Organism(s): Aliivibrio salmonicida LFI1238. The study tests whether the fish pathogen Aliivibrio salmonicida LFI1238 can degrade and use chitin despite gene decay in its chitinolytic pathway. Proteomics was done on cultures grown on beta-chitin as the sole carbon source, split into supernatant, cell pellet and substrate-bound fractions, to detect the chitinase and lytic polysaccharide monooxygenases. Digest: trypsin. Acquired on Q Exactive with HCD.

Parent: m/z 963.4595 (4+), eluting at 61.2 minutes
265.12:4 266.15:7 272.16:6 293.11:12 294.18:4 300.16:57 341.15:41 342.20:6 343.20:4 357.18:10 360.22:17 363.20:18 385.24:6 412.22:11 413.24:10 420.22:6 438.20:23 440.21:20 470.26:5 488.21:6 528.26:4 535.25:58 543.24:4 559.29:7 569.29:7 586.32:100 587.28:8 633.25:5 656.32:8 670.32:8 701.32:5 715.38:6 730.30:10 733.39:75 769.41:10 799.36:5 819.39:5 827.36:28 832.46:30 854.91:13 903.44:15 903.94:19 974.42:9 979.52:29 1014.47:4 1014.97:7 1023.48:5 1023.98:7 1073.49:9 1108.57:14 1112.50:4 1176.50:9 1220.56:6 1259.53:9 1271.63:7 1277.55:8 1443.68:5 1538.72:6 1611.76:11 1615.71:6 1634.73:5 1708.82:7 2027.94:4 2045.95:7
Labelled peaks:
mz,ion
360.22,y3 +NVK
586.32,y5 +PE
733.39,y6 +F
832.46,y7 +V
979.52,y8 +F
1108.57,y9 +E
1271.63,y10 +Y
1443.68,y12 +GD
1611.76,y14 +PA
1708.82,y15 +P
854.91,y15^2
903.44,y16^2 +P
300.16,b3 +GEL
413.24,b4 +I
528.26,b5 +D
656.32,b6 +Q
769.41,b7 +I
2045.95,b18
1023.48,b18^2
343.20,y3-NH3
569.29,y5-NH3
715.38,y6-H2O
2027.94,b18-H2O
1014.47,b18-H2O^2
272.16,a3
385.24,a4
265.12,internal YE-CO
266.15,internal PPA
293.11,internal YE
341.15,internal PEN
342.20,internal LID
357.18,internal IDQ
363.20,internal PPPA
420.22,internal PPPAG
438.20,internal PPAGD
440.21,internal PENV
470.26,internal LIDQ
488.21,internal FPEN
535.25,internal PPPAGD
633.25,internal PAGDYE
903.94,y16^2 iso1
1014.97,b18-H2O^2 iso1
1023.98,b18^2 iso1
Matches: {"GELIDQITSDFHLM[Oxidation]EAQTPPPAGDYEFVFPENVK": "90%"}
Modified residues: oxidation on M14
Elemental formula: C174H256N40O57S
Calculated monoisotopic mass: 3849.8084 Da
Error: +0.1 ppm
Matched intensity: 81%
Organism: Aliivibrio salmonicida
Neutral mass: 3849.809 Da
Order not shown by the fragments: G1-L3, T8-T18, P21-A22, G23-D24, P30-E31, N32-K34